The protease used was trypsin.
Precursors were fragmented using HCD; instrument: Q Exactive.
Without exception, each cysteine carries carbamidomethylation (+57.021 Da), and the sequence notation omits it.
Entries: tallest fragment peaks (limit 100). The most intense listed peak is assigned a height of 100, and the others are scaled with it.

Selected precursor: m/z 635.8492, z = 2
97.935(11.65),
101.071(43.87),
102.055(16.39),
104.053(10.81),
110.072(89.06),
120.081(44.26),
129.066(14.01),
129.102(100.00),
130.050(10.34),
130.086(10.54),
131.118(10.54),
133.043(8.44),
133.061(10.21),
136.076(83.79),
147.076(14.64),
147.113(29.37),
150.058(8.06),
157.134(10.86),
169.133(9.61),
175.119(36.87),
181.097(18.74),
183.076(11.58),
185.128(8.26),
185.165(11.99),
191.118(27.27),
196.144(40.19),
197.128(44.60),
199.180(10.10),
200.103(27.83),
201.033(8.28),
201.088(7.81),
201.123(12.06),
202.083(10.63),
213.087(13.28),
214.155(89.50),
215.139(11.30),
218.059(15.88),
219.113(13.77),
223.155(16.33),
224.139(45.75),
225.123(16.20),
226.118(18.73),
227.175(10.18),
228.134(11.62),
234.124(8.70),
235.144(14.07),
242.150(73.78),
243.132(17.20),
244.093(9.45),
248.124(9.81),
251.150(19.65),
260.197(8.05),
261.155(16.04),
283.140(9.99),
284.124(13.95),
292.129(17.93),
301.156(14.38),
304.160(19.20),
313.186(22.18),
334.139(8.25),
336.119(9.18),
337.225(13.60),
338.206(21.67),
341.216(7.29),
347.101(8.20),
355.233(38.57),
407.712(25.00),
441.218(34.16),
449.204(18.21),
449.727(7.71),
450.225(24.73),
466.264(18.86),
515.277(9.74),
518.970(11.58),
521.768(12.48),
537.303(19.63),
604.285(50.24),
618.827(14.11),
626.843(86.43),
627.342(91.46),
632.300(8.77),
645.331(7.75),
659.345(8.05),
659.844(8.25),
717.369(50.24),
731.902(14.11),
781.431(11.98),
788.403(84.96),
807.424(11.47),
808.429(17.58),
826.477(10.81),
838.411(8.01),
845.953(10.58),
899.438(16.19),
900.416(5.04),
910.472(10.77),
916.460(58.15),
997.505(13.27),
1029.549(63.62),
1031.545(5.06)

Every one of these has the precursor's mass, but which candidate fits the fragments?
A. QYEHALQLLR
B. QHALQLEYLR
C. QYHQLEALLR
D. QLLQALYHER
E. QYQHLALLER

D fits best.

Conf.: high, 99%
Peak assignments:
a1+	101.071
immonium E	102.055
immonium H	110.072
immonium Y	136.076
int. AL-CO	157.134
y1+	175.119
int. AL	185.128
int. LL-CO	199.180
int. QA	200.103
a2+	214.155
b2-H2O+	224.139
b2-NH3+	225.123
int. LL	227.175
b2+	242.150
y2+	304.160
int. LQA	313.186
b3-H2O+	337.225
b3-NH3+	338.206
b3+	355.233
y3+	441.218
y7-H2O++	449.727
y7-NH3++	450.225
b4-NH3+	466.264
y8++	515.277
b5-NH3+	537.303
y4+	604.285
precursor-H2O++	626.843
precursor-NH3++	627.342
y5+	717.369
y6+	788.403
y7-NH3+	899.438
y7+	916.460
y8+	1029.549